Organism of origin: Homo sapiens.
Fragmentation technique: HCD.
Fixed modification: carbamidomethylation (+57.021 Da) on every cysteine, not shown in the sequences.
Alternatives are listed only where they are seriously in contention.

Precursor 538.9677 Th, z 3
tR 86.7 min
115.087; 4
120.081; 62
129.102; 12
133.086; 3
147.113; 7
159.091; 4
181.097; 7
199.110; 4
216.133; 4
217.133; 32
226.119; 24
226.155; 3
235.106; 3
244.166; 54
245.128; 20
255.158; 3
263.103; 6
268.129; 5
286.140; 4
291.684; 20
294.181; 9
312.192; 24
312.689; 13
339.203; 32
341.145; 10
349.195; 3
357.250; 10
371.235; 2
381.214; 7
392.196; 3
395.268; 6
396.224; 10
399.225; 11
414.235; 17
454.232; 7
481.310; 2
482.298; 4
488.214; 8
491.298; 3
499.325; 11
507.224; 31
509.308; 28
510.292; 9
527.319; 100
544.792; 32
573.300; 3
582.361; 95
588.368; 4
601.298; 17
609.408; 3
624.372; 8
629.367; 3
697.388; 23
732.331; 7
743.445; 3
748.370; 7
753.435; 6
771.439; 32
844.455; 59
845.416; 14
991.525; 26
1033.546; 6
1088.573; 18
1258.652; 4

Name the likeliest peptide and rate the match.
KSPTIPFFDPQIPK, 0.99

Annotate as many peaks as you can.
  527.319 b5
  582.361 y5
  120.081 F immonium
  844.455 y7
  244.166 y2
  771.439 b7
  217.133 internal-PF-28
  544.792 y9^2
  339.203 internal-PQI
  507.224 internal-PFFD
  509.308 b5-18
  991.525 y8
  226.119 internal-PQ
  312.192 internal-PTI
  697.388 y6
  245.128 internal-PF
  291.684 y5^2
  1088.573 y9
  414.235 b4
  312.689 b6^2
  129.102 y1-18
  499.325 a5
  399.225 internal-SPTI
  396.224 b4-18
  341.145 internal-DPQ
  357.250 y3
  294.181 internal-PTI-18
  510.292 b5-17
  488.214 internal-FDPQ
  624.372 b6
  454.232 internal-DPQI
  147.113 y1
  732.331 internal-PFFDPQ
  753.435 b7-18
  263.103 internal-FD
  268.129 internal-SPT-18
  216.133 b2
  1258.652 b11
  199.110 b2-17
  286.140 internal-SPT
  235.106 internal-FD-28
  392.196 internal-PFF
  255.158 b5-18^2
  743.445 a7
  349.195 y6^2
  226.155 y2-18

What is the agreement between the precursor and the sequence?
The computed m/z is 538.9679; the error is therefore -0.3 ppm.

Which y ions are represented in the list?
y1, y2, y3, y5, y6, y7, y8 and y9.